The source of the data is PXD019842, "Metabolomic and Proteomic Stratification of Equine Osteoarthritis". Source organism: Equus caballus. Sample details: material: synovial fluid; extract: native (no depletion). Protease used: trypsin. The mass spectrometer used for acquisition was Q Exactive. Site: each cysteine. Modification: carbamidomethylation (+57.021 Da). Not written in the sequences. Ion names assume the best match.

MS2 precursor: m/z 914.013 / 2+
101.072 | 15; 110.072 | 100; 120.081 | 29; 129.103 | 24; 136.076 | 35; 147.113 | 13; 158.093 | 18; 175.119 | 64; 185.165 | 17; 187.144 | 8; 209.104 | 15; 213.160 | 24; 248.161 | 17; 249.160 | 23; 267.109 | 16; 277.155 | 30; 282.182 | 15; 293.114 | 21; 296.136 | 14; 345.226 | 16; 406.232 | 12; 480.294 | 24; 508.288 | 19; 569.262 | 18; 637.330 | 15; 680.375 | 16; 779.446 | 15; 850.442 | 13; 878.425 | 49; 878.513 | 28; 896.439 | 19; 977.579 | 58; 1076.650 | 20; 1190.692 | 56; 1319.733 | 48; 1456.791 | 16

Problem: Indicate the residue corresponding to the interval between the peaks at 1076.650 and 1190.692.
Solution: The separation is 114.042, consistent with asparagine (N) at residue mass 114.043.

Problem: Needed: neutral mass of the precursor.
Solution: Mass (neutral) 1826.011 Da, computed as (m/z − 1.00728) × 2.

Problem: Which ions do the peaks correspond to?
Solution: y1 = 175.119 | y5 = 680.375 | y6 = 779.446 | y7 = 878.513 | y8 = 977.579 | y9 = 1076.650 | y10 = 1190.692 | y11 = 1319.733 | y12 = 1456.791 | b2 = 213.160 | b5 = 508.288 | b6 = 637.330 | b8 = 850.442 | y1-NH3 = 158.093 | b3-H2O = 282.182 | a2 = 185.165 | a5 = 480.294 | internal AH = 209.104 | internal HE = 267.109 | internal SAH = 296.136 | imm. Q = 101.072 | imm. H = 110.072 | imm. Y = 136.076

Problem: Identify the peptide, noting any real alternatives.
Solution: VLSAHENVVVVTIQYR [secure, 99%]

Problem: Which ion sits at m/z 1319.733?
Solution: You are looking at y11 at m/z 1319.733, which corresponds to the last 11 residues (ENVVVVTIQYR), charge 1+.

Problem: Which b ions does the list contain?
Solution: b2, b5, b6 and b8.

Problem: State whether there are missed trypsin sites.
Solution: There are none.